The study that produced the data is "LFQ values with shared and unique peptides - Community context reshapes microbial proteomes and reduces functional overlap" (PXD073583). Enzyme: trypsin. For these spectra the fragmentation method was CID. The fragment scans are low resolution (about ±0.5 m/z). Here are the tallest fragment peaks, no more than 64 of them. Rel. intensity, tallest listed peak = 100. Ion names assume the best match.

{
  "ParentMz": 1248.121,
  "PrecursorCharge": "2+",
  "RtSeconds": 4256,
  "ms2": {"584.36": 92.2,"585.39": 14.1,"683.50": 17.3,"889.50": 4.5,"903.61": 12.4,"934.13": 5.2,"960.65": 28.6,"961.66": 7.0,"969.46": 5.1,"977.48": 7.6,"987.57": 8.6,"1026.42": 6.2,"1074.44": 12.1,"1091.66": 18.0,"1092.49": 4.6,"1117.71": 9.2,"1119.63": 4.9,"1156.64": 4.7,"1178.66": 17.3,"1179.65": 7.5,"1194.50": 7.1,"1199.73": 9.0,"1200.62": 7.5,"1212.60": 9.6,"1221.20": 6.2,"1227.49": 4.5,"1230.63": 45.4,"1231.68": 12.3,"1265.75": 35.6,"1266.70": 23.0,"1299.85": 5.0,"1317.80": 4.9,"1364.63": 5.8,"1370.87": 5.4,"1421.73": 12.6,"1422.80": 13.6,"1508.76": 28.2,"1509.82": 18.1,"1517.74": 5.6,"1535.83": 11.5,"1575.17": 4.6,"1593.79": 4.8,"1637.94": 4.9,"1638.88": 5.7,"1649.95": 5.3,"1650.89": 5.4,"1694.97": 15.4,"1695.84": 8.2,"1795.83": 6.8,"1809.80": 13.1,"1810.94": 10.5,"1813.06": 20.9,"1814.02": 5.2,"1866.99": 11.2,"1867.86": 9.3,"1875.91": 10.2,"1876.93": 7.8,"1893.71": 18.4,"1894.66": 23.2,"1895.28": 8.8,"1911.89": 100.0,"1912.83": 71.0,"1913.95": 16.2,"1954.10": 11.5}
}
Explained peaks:
584.36 y6
683.50 y7 +V
903.61 y9 +GY
960.65 y10 +G
1091.66 y11 +M
1178.66 y12 +S
1265.75 y13 +S
1364.63 y14 +V
1421.73 y15 +G
1508.76 y16 +S
1637.94 y17 +E
1694.97 y18 +G
1809.80 y19 +N[+0.9840]
1866.99 y20 +G
934.13 y20²⁺
1954.10 y21 +S
977.48 y21²⁺
987.57 b10
1074.44 b11 +S
1230.63 b13 +GV
1317.80 b14 +S
1535.83 b16 +SM
1649.95 b18 +GG
1813.06 b19 +Y
1911.89 b20 +V
969.46 b10-H2O
1212.60 b13-H2O
1299.85 b14-H2O
1517.74 b16-H2O
1795.83 b19-NH3
1893.71 b20-H2O
585.39 y6 M+1
961.66 y10 M+1
1092.49 y11 M+1
1179.65 y12 M+1
1231.68 b13 M+1
1266.70 y13 M+1
1422.80 y15 M+1
1509.82 y16 M+1
1638.88 y17 M+1
1650.89 b18 M+1
1695.84 y18 M+1
1810.94 y19 M+1
1814.02 b19 M+1
1867.86 y20 M+1
1894.66 b20-H2O M+1
1912.83 b20 M+1
Peptide: VTIIDSGN[+0.9840]GESGVSSMGGYVPGVLAK
Confidence: 0.95
Formula: C107H175N27O39S
Theoretical neutral mass: 2494.2261 Da
Bond coverage: 16 of 25
Protein match: Flotillin (SAMN02745229_00320, A0A1M5QHN4)
Taxon: Butyrivibrio fibrisolvens